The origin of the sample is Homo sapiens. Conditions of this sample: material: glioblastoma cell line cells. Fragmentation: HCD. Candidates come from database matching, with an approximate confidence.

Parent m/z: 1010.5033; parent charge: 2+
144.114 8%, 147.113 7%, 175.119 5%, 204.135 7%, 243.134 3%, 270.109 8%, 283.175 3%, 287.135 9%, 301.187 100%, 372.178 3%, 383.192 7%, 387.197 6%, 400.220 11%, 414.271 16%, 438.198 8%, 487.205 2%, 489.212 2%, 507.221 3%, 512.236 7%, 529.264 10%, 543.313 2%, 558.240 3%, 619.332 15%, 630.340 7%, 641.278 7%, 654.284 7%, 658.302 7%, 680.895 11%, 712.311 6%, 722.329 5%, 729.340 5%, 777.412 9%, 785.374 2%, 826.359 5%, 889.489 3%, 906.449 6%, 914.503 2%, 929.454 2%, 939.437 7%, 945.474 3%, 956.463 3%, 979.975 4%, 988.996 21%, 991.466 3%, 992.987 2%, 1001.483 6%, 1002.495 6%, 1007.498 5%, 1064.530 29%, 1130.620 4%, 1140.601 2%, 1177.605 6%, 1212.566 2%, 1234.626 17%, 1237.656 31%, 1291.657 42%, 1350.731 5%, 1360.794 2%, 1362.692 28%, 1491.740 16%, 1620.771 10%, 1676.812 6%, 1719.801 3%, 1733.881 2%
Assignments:
147.113 → y1+ +K
204.135 → y2+ +G
301.187 → y3+ +P
414.271 → y4+ +L
543.313 → y5+ +E
630.340 → y6+ +S
777.412 → y7+ +F
906.449 → y8+ +E
1007.498 → y9+ +T
1064.530 → y10+ +G
1177.605 → y11+ +L
1234.626 → y12+ +G
1291.657 → y13+ +G
1362.692 → y14+ +A
1491.740 → y15+ +E
1620.771 → y16+ +E
1733.881 → y17+ +L
287.135 → b2+ +(carb)-KD
400.220 → b3+ +L
529.264 → b4+ +E
658.302 → b5+ +E
729.340 → b6+ +A
956.463 → b9+ +GGL
1719.801 → b16+
283.175 → y3-H2O+
270.109 → b2-NH3+
383.192 → b3-NH3+
512.236 → b4-NH3+
641.278 → b5-NH3+
712.311 → b6-NH3+
826.359 → b8-NH3+
939.437 → b9-NH3+
144.114 → a1+
1001.483 → prec-H2O++
243.134 → internal-LE
372.178 → internal-LEE
487.205 → internal-DLEE
ID: (carb)-KDLEEAGGLGTEFSELPGK (near certain)
PTMs: carbamylation on the N-terminus
Chemical formula: C87H138N22O33
Calculated monoisotopic mass: 2018.9797 Da
Mass error: +6.1 ppm
Explained intensity: 72%
Bond coverage: 17 of 18
Source protein: Nestin (NES, P48681)
Organism: Homo sapiens
Measured neutral mass: 2018.992 Da